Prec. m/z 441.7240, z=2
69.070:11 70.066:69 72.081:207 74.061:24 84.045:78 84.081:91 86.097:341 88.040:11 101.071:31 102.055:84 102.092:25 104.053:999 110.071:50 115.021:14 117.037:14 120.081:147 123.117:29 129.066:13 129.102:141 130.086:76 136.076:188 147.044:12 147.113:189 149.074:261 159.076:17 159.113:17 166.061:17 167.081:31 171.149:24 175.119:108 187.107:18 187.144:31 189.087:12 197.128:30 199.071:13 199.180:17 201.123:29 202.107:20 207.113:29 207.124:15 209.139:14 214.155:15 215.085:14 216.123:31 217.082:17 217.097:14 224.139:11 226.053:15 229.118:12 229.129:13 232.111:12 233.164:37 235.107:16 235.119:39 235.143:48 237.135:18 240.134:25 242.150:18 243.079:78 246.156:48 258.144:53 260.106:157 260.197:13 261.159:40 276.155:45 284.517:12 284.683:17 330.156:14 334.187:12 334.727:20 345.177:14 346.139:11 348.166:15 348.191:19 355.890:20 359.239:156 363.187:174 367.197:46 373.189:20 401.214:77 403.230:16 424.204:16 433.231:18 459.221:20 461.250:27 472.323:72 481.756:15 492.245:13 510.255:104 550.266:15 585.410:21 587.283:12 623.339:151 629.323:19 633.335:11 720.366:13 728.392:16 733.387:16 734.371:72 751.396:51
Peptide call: MQLFSEK (very strong)
PTMs: none
Precursor error: +2.0 ppm
Share of listed intensity explained: 60%
Bonds covered: 6 of 6
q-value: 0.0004
Protein's organism: Acetivibrio thermocellus
Fragment annotation: 104.053 imm M; 86.097 imm L/I; 147.113 y1; 363.187 y3; 260.106 b2; 623.339 y5; 120.081 imm F; 129.102 y1-H2O; 510.255 y4; 84.081 imm K-NH3; 102.055 imm E; 84.045 imm E-H2O; 243.079 b2-NH3; 130.086 y1-NH3; 734.371 y6-NH3; 258.144 y2-H2O; 751.396 y6; 367.197 y6-H2O 2+; 276.155 y2; 261.159 int(LF); 233.164 int(LF-CO); 101.071 imm Q; 207.113 int(FS-CO); 373.189 b3; 348.191 int(LFS); 242.150 int(QL); 217.082 int(SE); 733.387 y6-H2O; 235.107 int(FS); 214.155 int(QL-CO); 217.097 int(FS-H2O); 345.177 y3-H2O; 492.245 y4-H2O; 199.071 int(SE-H2O); 232.111 a2; 189.087 int(SE-CO)

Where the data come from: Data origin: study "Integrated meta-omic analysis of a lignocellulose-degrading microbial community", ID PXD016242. Experimental condition: organism: SEM1b microbial consortium (Ruminiclostridium thermocellum, Coprothermobacter proteolyticus, Methanothermobacter thermautotrophicus and others); material: cells from culture; medium: spruce cellulose medium; time: 13 h. Protein cleavage by trypsin. The peptide ions were fragmented by HCD; the mass spectrometer was Q Exactive.